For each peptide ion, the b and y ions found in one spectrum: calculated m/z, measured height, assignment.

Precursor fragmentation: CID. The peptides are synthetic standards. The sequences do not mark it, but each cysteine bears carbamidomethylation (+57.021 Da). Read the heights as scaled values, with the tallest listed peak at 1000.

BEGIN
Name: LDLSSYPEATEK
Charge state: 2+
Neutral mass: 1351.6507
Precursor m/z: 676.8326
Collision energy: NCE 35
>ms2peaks
229.118 / 107 <b2+>
276.155 / 43 <y2+>
337.671 / 37 <y6++>
342.202 / 190 <b3+>
377.203 / 146 <y3+>
419.203 / 1 <y7++>
429.234 / 184 <b4+>
448.240 / 307 <y4+>
506.235 / 12 <y9++>
516.266 / 164 <b5+>
562.777 / 644 <y10++>
577.283 / 57 <y5+>
620.291 / 34 <y11++>
674.336 / 1 <y6+>
679.330 / 1 <b6+>
776.383 / 10 <b7+>
837.399 / 926 <y7+>
905.425 / 31 <b8+>
924.431 / 1000 <y8+>
976.462 / 139 <b9+>
1011.463 / 895 <y9+>
1077.510 / 34 <b10+>
1124.547 / 266 <y10+>
1206.552 / 41 <b11+>
1239.574 / 42 <y11+>
END

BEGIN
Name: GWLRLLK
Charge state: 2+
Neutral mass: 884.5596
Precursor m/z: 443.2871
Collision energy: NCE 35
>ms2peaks
147.113 / 142 <y1+>
244.108 / 268 <b2+>
257.150 / 3 <b4++>
260.197 / 58 <y2+>
265.195 / 1 <y4++>
313.692 / 32 <b5++>
321.737 / 29 <y5++>
357.192 / 27 <b3+>
370.234 / 32 <b6++>
373.281 / 52 <y3+>
414.776 / 105 <y6++>
513.293 / 122 <b4+>
529.382 / 171 <y4+>
626.377 / 183 <b5+>
642.466 / 511 <y5+>
739.461 / 1000 <b6+>
828.545 / 1 <y6+>
END

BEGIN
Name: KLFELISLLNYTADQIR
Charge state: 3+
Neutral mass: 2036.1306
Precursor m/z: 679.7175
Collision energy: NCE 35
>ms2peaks
208.634 / 1 <y3++>
242.186 / 8 <b2+>
259.652 / 1 <b4++>
301.666 / 4 <y5++>
372.736 / 2 <b6++>
389.255 / 14 <b3+>
433.722 / 72 <y7++>
631.381 / 145 <b5+>
647.344 / 77 <y11++>
703.373 / 1000 <y6+>
703.886 / 1000 <y12++>
718.413 / 152 <b12++>
744.465 / 492 <b6+>
753.932 / 89 <b13++>
760.428 / 18 <y13++>
811.445 / 112 <b14++>
824.949 / 11 <y14++>
831.497 / 123 <b7+>
866.437 / 460 <y7+>
875.475 / 162 <b15++>
898.483 / 15 <y15++>
932.017 / 263 <b16++>
944.582 / 412 <b8+>
955.025 / 10 <y16++>
980.480 / 390 <y8+>
1057.666 / 222 <b9+>
1093.564 / 43 <y9+>
1171.708 / 121 <b10+>
1206.648 / 19 <y10+>
1293.680 / 6 <y11+>
1334.772 / 29 <b11+>
1406.764 / 1 <y12+>
1435.820 / 2 <b12+>
1506.857 / 1 <b13+>
1519.848 / 1 <y13+>
1621.884 / 3 <b14+>
1749.942 / 1 <b15+>
END

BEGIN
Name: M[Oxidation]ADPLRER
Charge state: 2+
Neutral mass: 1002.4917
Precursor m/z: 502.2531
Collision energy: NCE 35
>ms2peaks
175.119 / 27 <y1+>
219.080 / 22 <b2+>
287.177 / 4 <y4++>
304.162 / 7 <y2+>
334.107 / 34 <b3+>
335.703 / 1000 <y5++>
350.676 / 1 <b6++>
393.217 / 24 <y6++>
415.197 / 2 <b7++>
428.735 / 5 <y7++>
431.159 / 1 <b4+>
460.263 / 6 <y3+>
544.244 / 1 <b5+>
573.347 / 3 <y4+>
670.399 / 69 <y5+>
700.345 / 4 <b6+>
785.426 / 4 <y6+>
829.387 / 33 <b7+>
856.464 / 1 <y7+>
END

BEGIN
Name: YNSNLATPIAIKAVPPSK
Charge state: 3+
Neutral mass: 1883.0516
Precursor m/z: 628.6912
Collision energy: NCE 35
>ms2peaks
234.145 / 5 <y2+>
264.163 / 2 <y5++>
278.114 / 184 <b2+>
331.198 / 5 <y3+>
363.729 / 12 <y7++>
365.146 / 35 <b3+>
420.271 / 17 <y8++>
428.250 / 105 <y4+>
455.790 / 33 <y9++>
479.188 / 33 <b4+>
512.332 / 27 <y10++>
527.319 / 23 <y5+>
560.858 / 79 <y11++>
592.273 / 132 <b5+>
598.356 / 56 <y6+>
611.382 / 585 <y12++>
646.900 / 623 <y13++>
663.310 / 36 <b6+>
679.377 / 10 <b13++>
703.443 / 257 <y14++>
726.451 / 28 <y7+>
728.912 / 24 <b14++>
760.464 / 317 <y15++>
764.357 / 18 <b7+>
777.438 / 12 <b15++>
803.980 / 1000 <y16++>
839.535 / 19 <y8+>
861.001 / 95 <y17++>
861.410 / 95 <b8+>
869.480 / 23 <b17++>
910.572 / 26 <y9+>
974.494 / 6 <b9+>
1023.656 / 5 <y10+>
1045.531 / 7 <b10+>
1120.709 / 15 <y11+>
1158.615 / 3 <b11+>
1221.757 / 2 <y12+>
1286.710 / 1 <b12+>
1292.794 / 1 <y13+>
END

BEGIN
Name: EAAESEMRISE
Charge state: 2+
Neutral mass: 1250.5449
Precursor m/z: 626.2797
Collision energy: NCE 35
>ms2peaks
201.087 / 210 <b2+>
235.092 / 759 <y2+>
272.124 / 62 <b3+>
318.163 / 3 <y5++>
348.177 / 271 <y3+>
401.167 / 136 <b4+>
426.200 / 11 <y7++>
452.695 / 66 <b8++>
488.199 / 121 <b5+>
490.721 / 68 <y8++>
504.278 / 556 <y4+>
509.237 / 185 <b9++>
526.240 / 226 <y9++>
552.753 / 750 <b10++>
561.758 / 58 <y10++>
617.241 / 604 <b6+>
635.318 / 554 <y5+>
748.282 / 141 <b7+>
764.361 / 343 <y6+>
851.393 / 1000 <y7+>
904.383 / 470 <b8+>
980.435 / 235 <y8+>
1017.467 / 995 <b9+>
1051.472 / 232 <y9+>
1104.499 / 265 <b10+>
1122.510 / 4 <y10+>
END

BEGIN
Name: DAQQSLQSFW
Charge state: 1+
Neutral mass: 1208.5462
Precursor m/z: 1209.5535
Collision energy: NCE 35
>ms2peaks
352.166 / 4 <y2+>
439.198 / 22 <y3+>
443.188 / 23 <b4+>
530.221 / 19 <b5+>
567.256 / 55 <y4+>
643.305 / 113 <b6+>
680.340 / 32 <y5+>
767.372 / 10 <y6+>
771.363 / 175 <b7+>
858.395 / 229 <b8+>
895.431 / 69 <y7+>
1005.464 / 1000 <b9+>
1023.489 / 79 <y8+>
1094.526 / 13 <y9+>
END

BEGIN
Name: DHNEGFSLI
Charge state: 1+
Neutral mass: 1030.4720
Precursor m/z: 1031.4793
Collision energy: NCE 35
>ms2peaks
332.218 / 5 <y3+>
367.136 / 20 <b3+>
479.286 / 19 <y4+>
496.179 / 80 <b4+>
536.308 / 18 <y5+>
553.200 / 52 <b5+>
665.350 / 46 <y6+>
700.269 / 349 <b6+>
779.393 / 57 <y7+>
787.301 / 198 <b7+>
900.385 / 1000 <b8+>
916.452 / 115 <y8+>
END